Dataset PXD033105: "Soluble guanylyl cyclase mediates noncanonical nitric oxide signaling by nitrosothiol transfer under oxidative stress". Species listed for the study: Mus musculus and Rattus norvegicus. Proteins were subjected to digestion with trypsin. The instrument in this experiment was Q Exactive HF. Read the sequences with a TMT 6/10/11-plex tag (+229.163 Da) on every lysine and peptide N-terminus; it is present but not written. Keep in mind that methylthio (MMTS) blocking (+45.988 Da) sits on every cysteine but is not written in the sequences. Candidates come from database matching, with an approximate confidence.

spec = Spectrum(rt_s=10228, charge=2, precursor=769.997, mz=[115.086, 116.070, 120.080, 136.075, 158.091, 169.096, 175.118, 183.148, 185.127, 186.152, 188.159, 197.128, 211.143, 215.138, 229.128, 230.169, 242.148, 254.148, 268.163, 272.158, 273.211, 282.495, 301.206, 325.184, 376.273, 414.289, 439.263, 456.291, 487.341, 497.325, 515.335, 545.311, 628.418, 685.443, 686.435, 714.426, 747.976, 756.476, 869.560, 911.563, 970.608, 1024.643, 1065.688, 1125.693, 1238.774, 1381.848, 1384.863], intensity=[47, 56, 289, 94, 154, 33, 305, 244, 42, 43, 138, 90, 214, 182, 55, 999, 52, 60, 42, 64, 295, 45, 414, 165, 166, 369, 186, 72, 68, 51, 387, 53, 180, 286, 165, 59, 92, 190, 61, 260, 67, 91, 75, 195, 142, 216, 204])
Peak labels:
175.118	y1 +R
456.291	y4 +PLA
911.563	y9
1024.643	y10 +L
1125.693	y11 +T
1238.774	y12 +L
301.206	b1 +A
414.289	b2 +L
515.335	b3 +T
628.418	b4 +L
685.443	b5 +G
756.476	b6 +A
869.560	b7 +L
970.608	b8 +T
158.091	y1-NH3
229.128	y2-NH3
439.263	y4-NH3
497.325	b3-H2O
1065.688	b9-H2O
273.211	a1
487.341	a3
183.148	int(LP-CO)
185.127	int(AL)
197.128	int(LT-H2O)
211.143	int(LP)
215.138	int(LT)
242.148	int(LGA)
254.148	int(TLG-H2O)
272.158	int(TLG)
230.169	tag ion
First choice: ALTLGALTLPLAR
Conf.: high
Elemental formula: C68[13C]4H128N17[15N]O18; Calculated mass: 1537.9759 Da; Intensity explained: 75%; Backbone bonds with an ion: 10 of 12; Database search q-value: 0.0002; Residues whose order the peaks leave open: P10-A12